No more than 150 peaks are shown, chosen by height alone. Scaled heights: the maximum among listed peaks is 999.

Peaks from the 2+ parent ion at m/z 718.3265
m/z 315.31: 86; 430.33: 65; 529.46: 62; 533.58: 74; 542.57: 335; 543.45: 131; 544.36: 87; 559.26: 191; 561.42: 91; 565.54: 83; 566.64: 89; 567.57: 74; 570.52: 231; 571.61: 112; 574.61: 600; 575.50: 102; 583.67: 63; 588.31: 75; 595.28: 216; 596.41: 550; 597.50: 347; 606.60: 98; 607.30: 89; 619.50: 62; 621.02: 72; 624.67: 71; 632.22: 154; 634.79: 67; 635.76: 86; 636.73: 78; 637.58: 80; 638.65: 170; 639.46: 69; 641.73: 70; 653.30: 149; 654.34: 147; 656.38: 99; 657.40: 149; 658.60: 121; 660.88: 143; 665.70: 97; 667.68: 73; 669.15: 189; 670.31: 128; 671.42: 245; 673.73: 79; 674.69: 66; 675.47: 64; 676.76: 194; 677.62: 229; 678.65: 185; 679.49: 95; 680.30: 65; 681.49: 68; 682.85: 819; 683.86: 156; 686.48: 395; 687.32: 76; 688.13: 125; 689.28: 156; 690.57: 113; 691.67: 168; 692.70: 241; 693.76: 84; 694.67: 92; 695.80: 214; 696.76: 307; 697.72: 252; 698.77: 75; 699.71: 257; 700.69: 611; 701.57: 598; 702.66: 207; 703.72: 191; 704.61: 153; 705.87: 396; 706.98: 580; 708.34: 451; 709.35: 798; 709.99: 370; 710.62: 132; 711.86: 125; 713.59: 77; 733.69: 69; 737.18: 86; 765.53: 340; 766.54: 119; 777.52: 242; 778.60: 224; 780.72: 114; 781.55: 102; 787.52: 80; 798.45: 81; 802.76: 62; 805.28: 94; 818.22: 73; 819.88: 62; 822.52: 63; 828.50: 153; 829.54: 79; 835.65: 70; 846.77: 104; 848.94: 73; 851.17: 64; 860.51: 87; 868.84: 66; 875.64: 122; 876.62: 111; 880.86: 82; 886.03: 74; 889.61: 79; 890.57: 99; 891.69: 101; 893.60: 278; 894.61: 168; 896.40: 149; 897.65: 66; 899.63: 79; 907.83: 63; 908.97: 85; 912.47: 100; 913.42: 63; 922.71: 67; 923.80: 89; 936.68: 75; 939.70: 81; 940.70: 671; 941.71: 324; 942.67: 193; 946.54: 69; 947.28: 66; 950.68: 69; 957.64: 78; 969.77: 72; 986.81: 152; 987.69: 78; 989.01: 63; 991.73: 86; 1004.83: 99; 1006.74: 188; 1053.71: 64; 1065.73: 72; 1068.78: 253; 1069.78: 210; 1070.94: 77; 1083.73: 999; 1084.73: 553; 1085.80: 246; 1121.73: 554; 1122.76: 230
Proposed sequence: WQDIQGM(ox)NNWK (99%)
Chemical formula: C63H90N18O19S | Theoretical neutral mass: 1434.6350 Da | Bonds covered: 6 of 10
Identified fragments: 561.42 (y4); 708.34 (y5); 765.53 (y6); 893.60 (y7); 1006.74 (y8); 1121.73 (y9); 315.31 (b2); 671.42 (b5); 875.64 (b7); 709.35 (precursor-H2O(2+)); 766.54 (y6 isotope); 894.61 (y7 isotope); 1122.76 (y9 isotope)

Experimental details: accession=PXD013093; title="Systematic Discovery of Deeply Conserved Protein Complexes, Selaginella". This one is from Selaginella moellendorffii. Protease used: trypsin. Analysis was carried out on Orbitrap Fusion Lumos. Fragment tolerance: 0.5 m/z.